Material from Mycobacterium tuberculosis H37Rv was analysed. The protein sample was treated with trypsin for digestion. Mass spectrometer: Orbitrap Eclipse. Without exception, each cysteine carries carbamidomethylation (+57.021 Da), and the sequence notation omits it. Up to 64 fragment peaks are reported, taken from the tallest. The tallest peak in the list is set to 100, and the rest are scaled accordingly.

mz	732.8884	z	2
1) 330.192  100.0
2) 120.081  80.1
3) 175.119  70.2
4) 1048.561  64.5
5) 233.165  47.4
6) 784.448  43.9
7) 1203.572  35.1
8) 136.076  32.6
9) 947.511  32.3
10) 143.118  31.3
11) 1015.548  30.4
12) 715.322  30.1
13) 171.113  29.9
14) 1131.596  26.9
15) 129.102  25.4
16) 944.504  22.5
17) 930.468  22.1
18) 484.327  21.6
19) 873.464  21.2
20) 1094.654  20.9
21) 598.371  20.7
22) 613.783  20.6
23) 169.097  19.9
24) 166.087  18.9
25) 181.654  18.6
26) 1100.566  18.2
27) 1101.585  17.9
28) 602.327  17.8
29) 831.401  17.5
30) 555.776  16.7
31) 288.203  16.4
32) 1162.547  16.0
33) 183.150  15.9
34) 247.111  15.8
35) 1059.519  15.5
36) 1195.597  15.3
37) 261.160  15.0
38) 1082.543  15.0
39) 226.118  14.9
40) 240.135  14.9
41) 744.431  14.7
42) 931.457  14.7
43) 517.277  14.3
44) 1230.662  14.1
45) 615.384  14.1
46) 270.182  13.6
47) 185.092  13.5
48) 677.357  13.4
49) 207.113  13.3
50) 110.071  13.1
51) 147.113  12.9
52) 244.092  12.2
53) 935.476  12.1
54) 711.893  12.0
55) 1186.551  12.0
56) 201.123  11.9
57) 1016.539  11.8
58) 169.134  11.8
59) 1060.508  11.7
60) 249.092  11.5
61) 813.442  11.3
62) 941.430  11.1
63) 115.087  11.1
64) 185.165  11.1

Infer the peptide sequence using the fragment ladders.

A precursor at m/z 732.8884 with charge 2+ means a neutral mass of 1463.762 Da.

y ions read from the C-terminal end; the starting point is water plus a proton (19.018):
y1 175.119: +156.101 = R
y2 288.203: +113.084 = L/I
y4 484.327: +196.124 = tentatively P + V, order unknown
y5 598.371: +114.044 = N
y6 784.448: +186.077 = W
y7 947.511: +163.063 = Y
y8 1048.561: +101.050 = T
y9 1195.597: +147.036 = M(+15.99)
End of the y ladder to MH+: 269.17 = tentatively L/I + R, order unknown

Reading the b ions from the N-terminus, with a proton (1.007) as the start:
b2 171.113: +170.106 = tentatively A + V, or G + L/I, order unknown
b3 270.182: +99.069 = V

Result: (170.106 Da)VM(ox)TYWN(196.124 Da)LR, incomplete where a mass is shown. Mass does not tell L from I, so L stands for either.

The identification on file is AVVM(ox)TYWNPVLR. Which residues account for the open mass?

AV weighs 170.106, for the gap of 170.106.
PV weighs 196.121, for the gap of 196.124.
Whole peptide: calculated 1463.760 Da, measured 1463.762.

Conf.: secure, 99%
Peak labels: 136.076 -> Imm-Y; 143.118 -> a(2); 171.113 -> b(2); 175.119 -> y(1); 270.182 -> b(3); 288.203 -> y(2); 484.327 -> y(4); 598.371 -> y(5); 784.448 -> y(6); 947.511 -> y(7); 1048.561 -> y(8); 1131.596 -> y(9)-CH4SO; 1195.597 -> y(9); 1230.662 -> y(10)-CH4SO